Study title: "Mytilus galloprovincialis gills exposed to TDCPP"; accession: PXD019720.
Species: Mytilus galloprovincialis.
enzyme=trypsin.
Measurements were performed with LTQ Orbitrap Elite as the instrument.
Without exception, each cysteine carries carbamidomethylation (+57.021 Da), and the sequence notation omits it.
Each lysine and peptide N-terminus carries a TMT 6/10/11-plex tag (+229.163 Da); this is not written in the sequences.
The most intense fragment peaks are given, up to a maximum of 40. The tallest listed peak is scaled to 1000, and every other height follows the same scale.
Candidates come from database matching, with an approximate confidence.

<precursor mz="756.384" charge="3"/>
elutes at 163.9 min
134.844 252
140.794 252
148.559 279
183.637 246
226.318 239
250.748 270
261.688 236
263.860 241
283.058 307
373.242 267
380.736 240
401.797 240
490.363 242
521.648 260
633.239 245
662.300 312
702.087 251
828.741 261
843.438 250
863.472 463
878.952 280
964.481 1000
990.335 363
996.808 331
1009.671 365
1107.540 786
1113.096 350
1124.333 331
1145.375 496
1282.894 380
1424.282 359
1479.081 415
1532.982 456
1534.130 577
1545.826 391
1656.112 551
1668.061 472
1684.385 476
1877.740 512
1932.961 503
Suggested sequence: LYLEDEDPVQAEAYINR
Probability: 60%
Alternative assignments: another sequence or form (confidence 40%)
Observed mass: 2266.130 Da
Interpreted peaks:
134.844 252 none
140.794 252 none
148.559 279 none
183.637 246 none
226.318 239 none
250.748 270 none
261.688 236 none
263.860 241 none
283.058 307 none
373.242 267 none
380.736 240 none
401.797 240 none
490.363 242 none
521.648 260 none
633.239 245 none
662.300 312 none
702.087 251 none
828.741 261 none
843.438 250 none
863.472 463 b5+
878.952 280 none
964.481 1000 y8+
990.335 363 none
996.808 331 none
1009.671 365 none
1107.540 786 b7+
1113.096 350 none
1124.333 331 none
1145.375 496 none
1282.894 380 none
1424.282 359 none
1479.081 415 none
1532.982 456 none
1534.130 577 none
1545.826 391 none
1656.112 551 none
1668.061 472 none
1684.385 476 none
1877.740 512 none
1932.961 503 none